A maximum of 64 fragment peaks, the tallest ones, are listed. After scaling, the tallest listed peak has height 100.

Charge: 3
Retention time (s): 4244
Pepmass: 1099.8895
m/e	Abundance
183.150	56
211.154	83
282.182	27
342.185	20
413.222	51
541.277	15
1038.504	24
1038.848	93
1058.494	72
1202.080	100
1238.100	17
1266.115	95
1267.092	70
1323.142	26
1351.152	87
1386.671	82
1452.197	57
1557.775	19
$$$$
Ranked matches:
* ALPIMAGLGAPVIFDATHSVQQPGGQGGSTGGQR plus a sodium ion in place of a proton (+21.982 Da), site not determined (tentative, 40%)
Observed mass: 3296.647 Da
Interpreted peaks:
ion	m/z
b3	282.182
int PIM	342.185
int PIMA	413.222
y12	1058.494
y24²⁺	1202.080
y26²⁺	1266.115
y28²⁺	1351.152
y29²⁺	1386.671
y30²⁺	1452.197

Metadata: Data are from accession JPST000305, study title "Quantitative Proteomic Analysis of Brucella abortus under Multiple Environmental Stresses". Source organism: Brucella abortus. Sample conditions: strain: 104-M; material: cells. The protease used was trypsin. The instrument was Q Exactive.